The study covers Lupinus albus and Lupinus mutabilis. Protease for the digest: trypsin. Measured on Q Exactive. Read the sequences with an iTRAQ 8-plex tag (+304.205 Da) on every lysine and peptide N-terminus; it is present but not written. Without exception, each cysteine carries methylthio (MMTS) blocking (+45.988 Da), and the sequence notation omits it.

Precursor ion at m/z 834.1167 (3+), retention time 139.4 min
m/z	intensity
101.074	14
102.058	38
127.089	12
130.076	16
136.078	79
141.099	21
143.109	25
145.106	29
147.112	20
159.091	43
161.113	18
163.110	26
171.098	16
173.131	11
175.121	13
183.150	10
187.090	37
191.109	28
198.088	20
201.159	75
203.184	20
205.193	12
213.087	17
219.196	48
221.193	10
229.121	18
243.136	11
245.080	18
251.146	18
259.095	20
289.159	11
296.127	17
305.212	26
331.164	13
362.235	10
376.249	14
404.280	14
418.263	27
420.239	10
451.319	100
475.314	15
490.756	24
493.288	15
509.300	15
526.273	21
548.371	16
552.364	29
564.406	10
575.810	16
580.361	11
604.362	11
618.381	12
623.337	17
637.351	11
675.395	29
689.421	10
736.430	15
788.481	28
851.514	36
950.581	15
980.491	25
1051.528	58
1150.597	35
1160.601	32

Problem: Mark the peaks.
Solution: 451.319: y1+ +K | 552.364: y2+ +T | 851.514: y5+ +GEL | 950.581: y6+ +V | 362.235: b1+ +G | 509.300: b2+ +F | 623.337: b3+ +N | 736.430: b4+ +I | 980.491: b6+ +ED | 1051.528: b7+ +A | 1150.597: b8+ +V | 305.212: tag ion

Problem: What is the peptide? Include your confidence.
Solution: GFNIEDAVGEDVVGELTK (confident, 99%)

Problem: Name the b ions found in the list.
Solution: b1, b2, b3, b4, b6, b7 and b8.

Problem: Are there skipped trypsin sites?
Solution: No.